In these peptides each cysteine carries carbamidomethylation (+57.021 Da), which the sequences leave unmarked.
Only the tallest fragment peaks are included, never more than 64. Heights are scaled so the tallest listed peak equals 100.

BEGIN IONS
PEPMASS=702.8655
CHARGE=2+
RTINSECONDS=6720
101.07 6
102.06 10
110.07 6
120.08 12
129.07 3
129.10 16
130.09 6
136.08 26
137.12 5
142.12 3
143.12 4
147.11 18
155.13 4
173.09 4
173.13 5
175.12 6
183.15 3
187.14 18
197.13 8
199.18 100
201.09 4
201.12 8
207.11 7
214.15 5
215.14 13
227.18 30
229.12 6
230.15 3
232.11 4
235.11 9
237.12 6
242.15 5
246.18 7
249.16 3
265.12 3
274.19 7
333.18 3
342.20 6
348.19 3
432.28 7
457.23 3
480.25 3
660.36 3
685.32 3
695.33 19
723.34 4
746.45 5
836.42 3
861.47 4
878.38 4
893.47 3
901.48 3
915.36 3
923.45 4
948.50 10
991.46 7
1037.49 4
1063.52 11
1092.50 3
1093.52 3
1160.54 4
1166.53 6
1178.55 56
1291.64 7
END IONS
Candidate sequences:
1. IIDDSDSNLSVVK, low
2. ILDDSDSNLSVVK, very low
These differ only by I and L, which have the same mass.
Neutral mass: 1403.716 Da
Assignments (best match): 147.11 y1 | 246.18 y2 | 432.28 y4 | 746.45 y7 | 861.47 y8 | 948.50 y9 | 1063.52 y10 | 1178.55 y11 | 1291.64 y12 | 227.18 b2 | 342.20 b3 | 457.23 b4 | 129.10 y1-H2O | 130.09 y1-NH3 | 1160.54 y11-H2O | 199.18 a2 | 173.13 int(LS-CO) | 201.12 int(LS) | 229.12 int(ID)

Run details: The sample was taken from Homo sapiens. The sample: material: breast tumour tissue (FFPE) spiked with super-SILAC mix. Cleaved with trypsin. The method of fragmentation was HCD.